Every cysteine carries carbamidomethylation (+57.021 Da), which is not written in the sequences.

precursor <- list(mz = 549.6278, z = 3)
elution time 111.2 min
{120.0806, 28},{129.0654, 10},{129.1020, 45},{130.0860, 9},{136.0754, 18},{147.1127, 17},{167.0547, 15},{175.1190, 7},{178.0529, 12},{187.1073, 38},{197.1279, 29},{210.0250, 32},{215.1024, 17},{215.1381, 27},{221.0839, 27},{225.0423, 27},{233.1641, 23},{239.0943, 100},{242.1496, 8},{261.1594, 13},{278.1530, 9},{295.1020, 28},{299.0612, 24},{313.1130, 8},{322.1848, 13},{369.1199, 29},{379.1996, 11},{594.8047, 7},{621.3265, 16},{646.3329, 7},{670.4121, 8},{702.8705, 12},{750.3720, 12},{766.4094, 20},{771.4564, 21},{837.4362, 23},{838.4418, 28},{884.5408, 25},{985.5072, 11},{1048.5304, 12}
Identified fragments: 129.1020: y1-H2O, 130.0860: y1-NH3, 147.1127: y1, 215.1381: a2, 278.1530: y2, 379.1996: y3, 621.3265: y5, 646.3329: y11(2+), 702.8705: y12(2+), 750.3720: y6, 766.4094: b7-H2O, 1048.5304: y9
First choice: EILDKANLEEITMK - 99%
PTMs: none
Calculated monoisotopic mass: 1645.8597 Da
Bond coverage: 8 of 13
Order not shown by the fragments: E1-I2, D4-K5, A6-L8, E10-I11

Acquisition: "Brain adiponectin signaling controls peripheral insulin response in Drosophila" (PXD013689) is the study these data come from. Species of origin: Drosophila melanogaster. The sample: material: whole larvae lysate; extract: anti-Myc immunoprecipitation. The protease here was trypsin. The instrument was Q Exactive.